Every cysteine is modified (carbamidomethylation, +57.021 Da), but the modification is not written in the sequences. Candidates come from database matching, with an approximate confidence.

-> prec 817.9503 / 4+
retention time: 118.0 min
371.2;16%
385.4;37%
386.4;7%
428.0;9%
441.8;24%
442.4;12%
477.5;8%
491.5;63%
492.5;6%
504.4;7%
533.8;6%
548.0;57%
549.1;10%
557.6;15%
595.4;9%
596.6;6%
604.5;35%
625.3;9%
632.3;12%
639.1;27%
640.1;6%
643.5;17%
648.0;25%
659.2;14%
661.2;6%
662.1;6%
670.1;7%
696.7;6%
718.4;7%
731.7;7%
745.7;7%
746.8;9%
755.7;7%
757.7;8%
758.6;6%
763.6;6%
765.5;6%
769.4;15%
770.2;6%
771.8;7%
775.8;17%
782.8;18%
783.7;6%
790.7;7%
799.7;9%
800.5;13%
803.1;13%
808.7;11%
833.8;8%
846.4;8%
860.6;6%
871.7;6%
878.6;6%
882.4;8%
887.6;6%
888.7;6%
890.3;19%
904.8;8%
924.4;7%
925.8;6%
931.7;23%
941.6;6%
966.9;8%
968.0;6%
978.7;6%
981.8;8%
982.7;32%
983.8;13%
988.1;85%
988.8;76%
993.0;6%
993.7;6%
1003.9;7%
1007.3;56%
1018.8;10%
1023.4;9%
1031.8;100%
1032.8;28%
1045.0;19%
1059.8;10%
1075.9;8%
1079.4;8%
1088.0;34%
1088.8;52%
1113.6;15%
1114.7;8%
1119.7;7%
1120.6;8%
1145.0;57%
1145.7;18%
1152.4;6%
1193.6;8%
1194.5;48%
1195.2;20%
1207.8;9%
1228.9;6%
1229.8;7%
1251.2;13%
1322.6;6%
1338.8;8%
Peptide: HIVQPGHIVLISPVLDATMQHPEIPDYLK[Label:13C(6)15N(2)] [confident, 99%]
Modifications: a heavy SILAC label on K29 | Formula: C144[13C]6H238N36[15N]2O41S | Error: +4.6 ppm | Matched intensity: 49% | Bond coverage: 12 of 28 | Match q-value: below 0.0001 | Source protein: Uncharacterized protein (NWMN_2434, A0A0H3KAH3) | Protein's organism: Staphylococcus aureus | Residues the ladder does not order: H1-I2, V3-G6, P13-V14, L15-Q20, P22-I24, P25-K29
Peak identities: 385.4 = b7^2 | 441.8 = b8^2 | 491.5 = b9^2 | 548.0 = b10^2 | 604.5 = b11^2 | 625.3 = y5-H2O or b18-H2O^3 | 632.3 = b6 | 643.5 = y5 | 648.0 = b12^2 | 659.2 = y17^3 | 769.4 = b7 | 770.2 = b7 13C | 882.4 = b8 | 890.3 = y15^2 | 982.7 = y8 | 983.8 = y8 13C | 988.1 = y17^2 | 1007.3 = y27^3 | 1031.8 = y18^2 | 1075.9 = b20^2 | 1088.0 = y19^2 | 1119.7 = y9 | 1145.0 = y20^2 | 1194.5 = y21^2 | 1207.8 = b11

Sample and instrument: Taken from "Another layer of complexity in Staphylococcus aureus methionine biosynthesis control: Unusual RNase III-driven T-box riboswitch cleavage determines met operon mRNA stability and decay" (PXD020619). The sample is from Staphylococcus aureus subsp. aureus str. Newman. Digestion of the proteins employed trypsin. Precursor fragmentation: CID. Expect fragment mass errors of up to 0.5 m/z.